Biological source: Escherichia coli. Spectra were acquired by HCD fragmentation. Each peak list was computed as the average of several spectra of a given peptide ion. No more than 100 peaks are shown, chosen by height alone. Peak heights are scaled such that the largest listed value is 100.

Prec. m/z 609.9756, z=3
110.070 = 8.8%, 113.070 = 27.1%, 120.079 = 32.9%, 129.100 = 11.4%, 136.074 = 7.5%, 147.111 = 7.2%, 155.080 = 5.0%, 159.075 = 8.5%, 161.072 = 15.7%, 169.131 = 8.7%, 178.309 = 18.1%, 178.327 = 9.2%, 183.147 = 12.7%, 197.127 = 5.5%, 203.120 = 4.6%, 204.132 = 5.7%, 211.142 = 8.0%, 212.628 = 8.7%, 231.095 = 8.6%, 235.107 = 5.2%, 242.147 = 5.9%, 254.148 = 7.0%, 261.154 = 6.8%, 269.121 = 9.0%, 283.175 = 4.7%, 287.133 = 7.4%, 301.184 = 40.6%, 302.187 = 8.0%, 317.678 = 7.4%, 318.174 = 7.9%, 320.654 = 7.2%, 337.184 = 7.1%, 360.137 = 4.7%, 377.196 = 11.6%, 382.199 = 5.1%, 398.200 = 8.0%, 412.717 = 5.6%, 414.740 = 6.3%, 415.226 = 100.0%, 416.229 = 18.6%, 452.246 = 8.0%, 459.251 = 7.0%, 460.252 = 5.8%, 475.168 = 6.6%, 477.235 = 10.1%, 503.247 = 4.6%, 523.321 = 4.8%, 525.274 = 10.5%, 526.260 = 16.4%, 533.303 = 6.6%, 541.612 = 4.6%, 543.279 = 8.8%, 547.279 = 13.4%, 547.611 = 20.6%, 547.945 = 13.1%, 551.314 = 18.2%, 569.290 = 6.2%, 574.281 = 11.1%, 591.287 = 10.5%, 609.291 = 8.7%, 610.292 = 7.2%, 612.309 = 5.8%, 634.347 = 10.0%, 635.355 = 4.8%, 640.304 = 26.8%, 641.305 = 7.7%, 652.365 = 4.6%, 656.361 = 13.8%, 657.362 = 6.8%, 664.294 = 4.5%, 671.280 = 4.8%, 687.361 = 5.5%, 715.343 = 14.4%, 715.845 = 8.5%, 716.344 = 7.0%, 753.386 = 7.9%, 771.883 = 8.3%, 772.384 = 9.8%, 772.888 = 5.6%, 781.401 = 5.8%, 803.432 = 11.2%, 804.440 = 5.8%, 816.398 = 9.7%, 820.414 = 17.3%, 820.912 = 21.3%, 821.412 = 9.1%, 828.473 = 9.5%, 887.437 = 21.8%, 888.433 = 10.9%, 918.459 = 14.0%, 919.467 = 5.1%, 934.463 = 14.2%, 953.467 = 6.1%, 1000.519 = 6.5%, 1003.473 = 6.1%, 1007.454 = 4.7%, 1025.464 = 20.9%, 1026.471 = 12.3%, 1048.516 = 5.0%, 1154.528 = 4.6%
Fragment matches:
147.111: y_1
261.154: y_2
318.174: y_3
415.226: y_4
543.279: y_5
656.361: y_6
803.432: y_7
918.459: y_8
816.398: y_15 2+
197.127: b_2
254.148: b_3
452.246: b_5
551.314: b_6
652.365: b_7
781.401: b_8
1025.464: b_10
129.100: y_1-H2O
398.200: y_4-NH3
526.260: y_5-NH3
337.184: b_4-H2O
533.303: b_6-H2O
634.347: b_7-H2O
1007.454: b_10-H2O
1154.528: b_11-H2O
169.131: a_2
523.321: a_6
269.121: int. PGN
360.137: int. TEE
475.168: int. TEED
671.280: int. PVTEED
120.079: immonium F
416.229: y_4 isotope
635.355: b_7-H2O isotope
657.362: y_6 isotope
804.440: y_7 isotope
919.467: y_8 isotope
1026.471: b_10 isotope
Interpretation: PVGTPVTEEDFLQPGNK
Posterior probability: 99%
Alternative assignments: none
Modifications: none
Explained intensity: 41%
Cleavages seen: 14 of 16
From protein: Fructose-1,6-bisphosphatase class 1 (fbp, P0A993)
Residues: 136-152